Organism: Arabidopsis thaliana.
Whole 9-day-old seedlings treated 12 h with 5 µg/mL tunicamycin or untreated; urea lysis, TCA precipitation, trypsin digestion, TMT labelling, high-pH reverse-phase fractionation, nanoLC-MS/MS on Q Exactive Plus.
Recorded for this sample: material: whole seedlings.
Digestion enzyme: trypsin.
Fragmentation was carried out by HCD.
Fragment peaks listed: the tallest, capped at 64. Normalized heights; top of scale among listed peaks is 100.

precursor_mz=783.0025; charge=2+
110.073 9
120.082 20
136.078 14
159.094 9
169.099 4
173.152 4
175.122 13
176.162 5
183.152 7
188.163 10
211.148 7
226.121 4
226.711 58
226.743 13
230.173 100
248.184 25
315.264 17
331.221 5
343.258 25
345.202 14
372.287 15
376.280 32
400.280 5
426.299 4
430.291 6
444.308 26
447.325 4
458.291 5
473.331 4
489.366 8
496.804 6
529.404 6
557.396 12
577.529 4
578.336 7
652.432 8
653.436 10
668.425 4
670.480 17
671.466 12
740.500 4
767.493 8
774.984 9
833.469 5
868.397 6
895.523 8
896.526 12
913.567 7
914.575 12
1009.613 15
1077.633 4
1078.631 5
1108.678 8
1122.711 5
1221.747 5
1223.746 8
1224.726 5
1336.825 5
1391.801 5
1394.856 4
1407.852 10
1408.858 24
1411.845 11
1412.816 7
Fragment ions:
136.08: immonium Y
230.17: cleaved tag
315.26: a1
343.26: b1
376.28: y1
426.30: b2-H2O
444.31: b2
489.37: y2
529.40: a3
557.40: b3
652.43: y3
670.48: b4
767.49: b5-NH3
895.52: y5
913.57: b6
Assignment: (tmt)-LTILNEYLK(tmt)
Assignment confidence: 0.99
Precursor error: +16.8 ppm
Observed mass: 1563.990 Da
Order taken from the database: N5-E6